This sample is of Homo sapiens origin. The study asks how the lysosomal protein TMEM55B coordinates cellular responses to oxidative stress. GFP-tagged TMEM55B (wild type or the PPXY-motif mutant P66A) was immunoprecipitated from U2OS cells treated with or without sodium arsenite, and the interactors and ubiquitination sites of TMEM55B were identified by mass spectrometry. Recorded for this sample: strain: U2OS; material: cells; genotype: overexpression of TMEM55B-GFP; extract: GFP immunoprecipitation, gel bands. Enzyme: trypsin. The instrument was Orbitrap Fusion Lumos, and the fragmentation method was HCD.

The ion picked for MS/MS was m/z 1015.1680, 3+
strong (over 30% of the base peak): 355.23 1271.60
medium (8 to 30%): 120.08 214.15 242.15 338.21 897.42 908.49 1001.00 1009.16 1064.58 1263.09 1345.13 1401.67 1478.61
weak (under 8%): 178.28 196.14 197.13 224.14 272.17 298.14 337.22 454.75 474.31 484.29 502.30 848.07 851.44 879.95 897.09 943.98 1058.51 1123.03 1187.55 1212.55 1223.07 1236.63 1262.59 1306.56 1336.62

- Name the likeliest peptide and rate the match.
  1. QLLFPAEEDNGAGPPRDGDGVPGGGPLSPAR - near certain

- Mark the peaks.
  120.08  F immonium
197.13  VP internal
214.15  a(2)
224.14  b(2)-H2O
242.15  b(2)
298.14  PAE internal
337.22  b(3)-H2O
338.21  b(3)-NH3
355.23  b(3)
454.75  y(10)²⁺
474.31  a(4)
484.29  b(4)-H2O
502.30  b(4)
851.44  y(18)²⁺
879.95  y(19)²⁺
897.09  y(28)³⁺
897.42  y(28)³⁺ iso1
908.49  y(10)
943.98  y(21)²⁺
1001.00  y(22)²⁺
1009.16  p-H2O³⁺
1058.51  y(23)²⁺
1064.58  y(12)
1123.03  y(24)²⁺
1187.55  y(25)²⁺
1223.07  y(26)²⁺
1236.63  y(14)
1262.59  y(27)-H2O²⁺
1263.09  y(27)-NH3²⁺
1271.60  y(27)²⁺
1336.62  y(28)-NH3²⁺
1345.13  y(28)²⁺
1401.67  y(29)²⁺